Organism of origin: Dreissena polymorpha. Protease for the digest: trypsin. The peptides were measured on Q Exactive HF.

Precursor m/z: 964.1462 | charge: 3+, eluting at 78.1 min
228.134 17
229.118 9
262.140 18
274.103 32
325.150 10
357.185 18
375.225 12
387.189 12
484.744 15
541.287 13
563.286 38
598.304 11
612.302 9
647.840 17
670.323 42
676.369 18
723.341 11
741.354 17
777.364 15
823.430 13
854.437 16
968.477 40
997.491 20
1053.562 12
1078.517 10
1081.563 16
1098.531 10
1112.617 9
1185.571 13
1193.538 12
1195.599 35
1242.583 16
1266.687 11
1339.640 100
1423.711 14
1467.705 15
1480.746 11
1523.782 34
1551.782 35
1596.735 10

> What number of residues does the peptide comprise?
Its length is 27 residues.

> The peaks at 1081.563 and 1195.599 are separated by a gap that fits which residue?
The two peaks differ by 114.036; this matches asparagine (N), residue mass 114.043.

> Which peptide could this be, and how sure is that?
EARPGTELNLNVEGAPGSTC(+71.04)FIGMLDK - 90%

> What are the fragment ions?
int(LN) = 228.134 | int(VE) = 229.118 | y2 = 262.140 | b3 = 357.185 | y3 = 375.225 | b9(2+) = 484.744 | b10(2+) = 541.287 | y5 = 563.286 | b11(2+) = 598.304 | b6 = 612.302 | b12(2+) = 647.840 | y12(2+) = 670.323 | y6 = 676.369 | b7-18 = 723.341 | b7 = 741.354 | y7 = 823.430 | b8 = 854.437 | b9 = 968.477 | y8 = 997.491 | a10 = 1053.562 | b10 = 1081.563 | y9 = 1098.531 | y10 = 1185.571 | b11 = 1195.599 | y11 = 1242.583 | y12 = 1339.640 | b13 = 1423.711 | y14 = 1467.705 | b14 = 1480.746 | a15 = 1523.782 | b15 = 1551.782 | y15 = 1596.735